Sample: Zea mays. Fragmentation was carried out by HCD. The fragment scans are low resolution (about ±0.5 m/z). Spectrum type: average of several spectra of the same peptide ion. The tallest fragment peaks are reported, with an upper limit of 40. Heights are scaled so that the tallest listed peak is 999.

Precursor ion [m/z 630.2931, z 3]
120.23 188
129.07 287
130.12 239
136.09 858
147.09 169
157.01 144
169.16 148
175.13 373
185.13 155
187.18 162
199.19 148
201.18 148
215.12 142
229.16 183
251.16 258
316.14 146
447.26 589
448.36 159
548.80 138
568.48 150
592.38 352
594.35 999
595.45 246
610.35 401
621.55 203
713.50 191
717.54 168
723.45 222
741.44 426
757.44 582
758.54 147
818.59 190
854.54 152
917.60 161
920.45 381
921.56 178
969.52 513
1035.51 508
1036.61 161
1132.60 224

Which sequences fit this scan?
HLGSQSMIDYYFGTNR, 99%

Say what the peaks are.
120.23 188 imm F
129.07 287 unassigned
130.12 239 unassigned
136.09 858 imm Y
147.09 169 unassigned
157.01 144 unassigned
169.16 148 unassigned
175.13 373 y1
185.13 155 unassigned
187.18 162 unassigned
199.19 148 unassigned
201.18 148 unassigned
215.12 142 unassigned
229.16 183 unassigned
251.16 258 b2
316.14 146 unassigned
447.26 589 y4
448.36 159 y4 13C
548.80 138 unassigned
568.48 150 unassigned
592.38 352 b6-H2O
594.35 999 y5
595.45 246 y5 13C
610.35 401 b6
621.55 203 unassigned
713.50 191 unassigned
717.54 168 unassigned
723.45 222 b7-H2O
741.44 426 b7
757.44 582 y6
758.54 147 y6 13C
818.59 190 unassigned
854.54 152 b8
917.60 161 unassigned
920.45 381 y7
921.56 178 y7 13C
969.52 513 b9
1035.51 508 y8
1036.61 161 y8 13C
1132.60 224 b10

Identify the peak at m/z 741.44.
Assignment for m/z 741.44: b7, i.e. the first 7 residues (HLGSQSM), charge 1+.